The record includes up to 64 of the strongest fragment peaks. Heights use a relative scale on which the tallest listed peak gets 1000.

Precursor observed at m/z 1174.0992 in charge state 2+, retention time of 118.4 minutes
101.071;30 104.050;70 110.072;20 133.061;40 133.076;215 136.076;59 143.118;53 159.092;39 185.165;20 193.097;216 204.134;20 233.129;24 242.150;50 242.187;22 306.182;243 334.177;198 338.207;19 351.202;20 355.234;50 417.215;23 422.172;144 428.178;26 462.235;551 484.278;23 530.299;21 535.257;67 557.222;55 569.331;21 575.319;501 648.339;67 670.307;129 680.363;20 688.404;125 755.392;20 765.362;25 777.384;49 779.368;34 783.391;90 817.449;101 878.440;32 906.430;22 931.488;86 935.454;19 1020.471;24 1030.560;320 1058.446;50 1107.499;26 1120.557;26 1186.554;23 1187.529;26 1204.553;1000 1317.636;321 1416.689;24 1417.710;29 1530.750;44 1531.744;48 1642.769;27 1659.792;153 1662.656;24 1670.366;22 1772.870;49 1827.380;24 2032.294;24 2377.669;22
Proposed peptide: [Carbamidomethyl]-YLQLIENVIPSNEELIC[Carbamidomethyl]DK
Estimated probability: 0.75
Also possible: none
Matched peaks:
m/z 422.172: y3 +C[Carbamidomethyl]DK
m/z 535.257: y4 +I
m/z 648.339: y5 +L
m/z 777.384: y6 +E
m/z 906.430: y7 +E
m/z 1020.471: y8 +N
m/z 1107.499: y9 +S
m/z 1204.553: y10 +P
m/z 1317.636: y11 +I
m/z 1530.750: y13 +NV
m/z 1659.792: y14 +E
m/z 1772.870: y15 +I
m/z 334.177: b2 +[Carbamidomethyl]-YL
m/z 462.235: b3 +Q
m/z 575.319: b4 +L
m/z 688.404: b5 +I
m/z 817.449: b6 +E
m/z 931.488: b7 +N
m/z 1030.560: b8 +V
m/z 1187.529: y10-NH3
m/z 1642.769: y14-NH3
m/z 193.097: a1
m/z 306.182: a2
m/z 242.150: LQ internal
m/z 355.234: LQL internal
m/z 428.178: PSNE internal
m/z 484.278: QLIE internal
m/z 557.222: PSNEE internal
m/z 670.307: PSNEEL internal
m/z 101.071: imm. Q
m/z 136.076: imm. Y
m/z 1531.744: y13 iso1

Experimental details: Origin (species): Apis mellifera. Recorded for this sample: material: crude venom. Digest: trypsin. Instrument used: Q Exactive HF-X.